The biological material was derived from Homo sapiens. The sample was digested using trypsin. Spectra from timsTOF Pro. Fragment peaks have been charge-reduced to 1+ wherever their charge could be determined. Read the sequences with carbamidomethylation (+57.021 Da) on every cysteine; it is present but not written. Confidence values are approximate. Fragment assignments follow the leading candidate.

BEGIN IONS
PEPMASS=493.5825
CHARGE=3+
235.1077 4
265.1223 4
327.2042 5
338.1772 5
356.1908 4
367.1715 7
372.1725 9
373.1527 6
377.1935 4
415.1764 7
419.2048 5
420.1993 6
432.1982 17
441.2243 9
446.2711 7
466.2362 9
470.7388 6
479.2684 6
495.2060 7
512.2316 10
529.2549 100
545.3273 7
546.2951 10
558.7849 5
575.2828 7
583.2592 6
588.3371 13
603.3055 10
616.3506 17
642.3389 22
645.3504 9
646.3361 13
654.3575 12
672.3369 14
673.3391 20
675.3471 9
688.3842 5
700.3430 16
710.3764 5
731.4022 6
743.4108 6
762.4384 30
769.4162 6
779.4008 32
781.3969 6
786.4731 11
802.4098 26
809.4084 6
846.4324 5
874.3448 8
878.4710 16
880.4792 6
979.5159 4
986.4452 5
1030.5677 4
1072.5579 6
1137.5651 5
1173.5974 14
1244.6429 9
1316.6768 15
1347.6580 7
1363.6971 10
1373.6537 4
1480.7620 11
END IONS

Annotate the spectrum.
[(432.1982, "y3"), (529.2549, "y4"), (642.3389, "y5"), (779.4008, "y6"), (878.4710, "y7"), (979.5159, "y8"), (558.7849, "y9(2+)"), (1173.5974, "y10"), (1244.6429, "y11"), (235.1077, "b2"), (700.3430, "b7"), (419.2048, "b8(2+)"), (415.1764, "y3-NH3"), (512.2316, "y4-NH3"), (583.2592, "b6-H2O"), (367.1715, "int(AGHT)")]

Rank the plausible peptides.
YAAGHTVHLPPCR
Probability: 0.99
Could also be: nothing close

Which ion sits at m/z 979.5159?
m/z 979.5159 is y8: the last 8 residues (TVHLPPCR), charge 1+.